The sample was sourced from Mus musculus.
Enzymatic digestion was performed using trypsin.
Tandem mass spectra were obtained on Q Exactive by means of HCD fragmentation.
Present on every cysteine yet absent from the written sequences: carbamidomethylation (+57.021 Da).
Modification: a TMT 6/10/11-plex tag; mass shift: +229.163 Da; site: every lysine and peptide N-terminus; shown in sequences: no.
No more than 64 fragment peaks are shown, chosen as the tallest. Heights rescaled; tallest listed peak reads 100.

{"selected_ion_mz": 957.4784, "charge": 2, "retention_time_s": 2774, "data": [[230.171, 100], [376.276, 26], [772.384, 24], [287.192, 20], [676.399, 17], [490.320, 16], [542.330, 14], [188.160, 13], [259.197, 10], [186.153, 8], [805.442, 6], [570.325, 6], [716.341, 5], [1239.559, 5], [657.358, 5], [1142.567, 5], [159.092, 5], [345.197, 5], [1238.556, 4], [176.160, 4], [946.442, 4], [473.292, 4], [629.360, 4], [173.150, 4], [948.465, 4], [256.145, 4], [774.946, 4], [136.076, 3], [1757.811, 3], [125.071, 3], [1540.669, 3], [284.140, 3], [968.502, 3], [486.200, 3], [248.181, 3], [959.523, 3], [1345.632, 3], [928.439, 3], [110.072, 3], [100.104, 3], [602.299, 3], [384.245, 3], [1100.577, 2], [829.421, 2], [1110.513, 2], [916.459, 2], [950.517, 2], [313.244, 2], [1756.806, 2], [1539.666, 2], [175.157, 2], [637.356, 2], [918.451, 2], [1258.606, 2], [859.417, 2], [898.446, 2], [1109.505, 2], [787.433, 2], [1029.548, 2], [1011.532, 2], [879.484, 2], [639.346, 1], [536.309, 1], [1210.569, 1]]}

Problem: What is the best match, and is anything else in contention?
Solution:
1) GPWSDSSYEWNK [firm, 99%]

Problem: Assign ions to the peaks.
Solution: 230.171 = whole tag, 376.276 = y1, 772.384 = b5, 287.192 = b1, 676.399 = y3, 490.320 = y2, 542.330 = a3, 259.197 = a1, 805.442 = y4, 570.325 = b3, 1239.559 = b9 isotope, 657.358 = b4, 1142.567 = y7, 159.092 = Imm-W, 1238.556 = b9, 946.442 = b7, 473.292 = y2-NH3, 629.360 = a4, 948.465 = prec-H2O^2+, 256.145 = internal PW-CO, 136.076 = Imm-Y, 284.140 = internal PW, 968.502 = y5, 486.200 = internal PWSD, 928.439 = b7-H2O, 384.245 = b2, 1110.513 = b8 isotope, 918.451 = a7, 859.417 = b6, 1109.505 = b8, 787.433 = y4-H2O, 639.346 = b4-H2O

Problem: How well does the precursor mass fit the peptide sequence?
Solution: The calculated m/z is 957.4753, so the error is +3.2 ppm.

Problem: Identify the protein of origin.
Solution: Calpain-1 catalytic subunit (Capn1, O35350), residues 305 to 316.

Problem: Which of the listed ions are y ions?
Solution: y1, y2, y3, y4, y5 and y7.